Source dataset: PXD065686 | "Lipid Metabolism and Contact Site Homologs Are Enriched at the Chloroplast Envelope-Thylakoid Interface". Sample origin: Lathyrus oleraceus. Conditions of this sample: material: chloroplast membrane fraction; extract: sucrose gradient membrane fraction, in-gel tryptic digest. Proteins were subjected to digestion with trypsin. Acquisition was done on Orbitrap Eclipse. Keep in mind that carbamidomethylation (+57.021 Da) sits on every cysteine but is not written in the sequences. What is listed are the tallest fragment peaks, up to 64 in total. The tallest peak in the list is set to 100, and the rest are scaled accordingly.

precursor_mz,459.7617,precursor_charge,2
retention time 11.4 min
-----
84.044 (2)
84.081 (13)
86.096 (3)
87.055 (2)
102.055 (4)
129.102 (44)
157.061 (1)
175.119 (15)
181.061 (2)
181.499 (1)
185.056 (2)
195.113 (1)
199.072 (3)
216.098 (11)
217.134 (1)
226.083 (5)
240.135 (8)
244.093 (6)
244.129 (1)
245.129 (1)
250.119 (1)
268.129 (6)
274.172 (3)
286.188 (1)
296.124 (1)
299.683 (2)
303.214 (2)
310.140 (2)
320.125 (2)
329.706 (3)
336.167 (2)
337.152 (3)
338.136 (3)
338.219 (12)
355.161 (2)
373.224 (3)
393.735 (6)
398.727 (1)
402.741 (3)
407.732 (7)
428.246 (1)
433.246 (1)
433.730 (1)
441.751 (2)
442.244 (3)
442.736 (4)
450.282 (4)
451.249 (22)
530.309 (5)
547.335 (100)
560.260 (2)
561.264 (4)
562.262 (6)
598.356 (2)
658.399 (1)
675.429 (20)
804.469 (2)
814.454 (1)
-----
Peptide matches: {"NEKPFKR": "99%"}
Formula: C41H67N13O11 | Calculated monoisotopic mass: 917.5083 Da | Mass error: +0.6 ppm | Share of listed intensity explained: 67% | Source protein: GYF domain-containing protein (KIW84_076767, A0A9D4VXE0) | Location: 183-189 | Taxon: Pisum sativum | Measured neutral mass: 917.509 Da | Order not shown by the fragments: none
Assigned peaks: 84.04 = E-H2O immonium, 84.08 = K-NH3 immonium, 87.06 = a1, 102.06 = E immonium, 175.12 = y1, 216.10 = a2, 217.13 = PF-CO internal, 226.08 = b2-H2O, 244.09 = b2, 245.13 = PF internal, 274.17 = y4++, 286.19 = y2-NH3, 303.21 = y2, 329.71 = y5-NH3++, 338.22 = y5++, 355.16 = b3-NH3, 373.22 = KPF internal, 393.74 = y6-H2O++, 402.74 = y6++, 450.28 = y3, 451.25 = p-NH3++, 530.31 = y4-NH3, 547.34 = y4, 658.40 = y5-NH3, 675.43 = y5, 804.47 = y6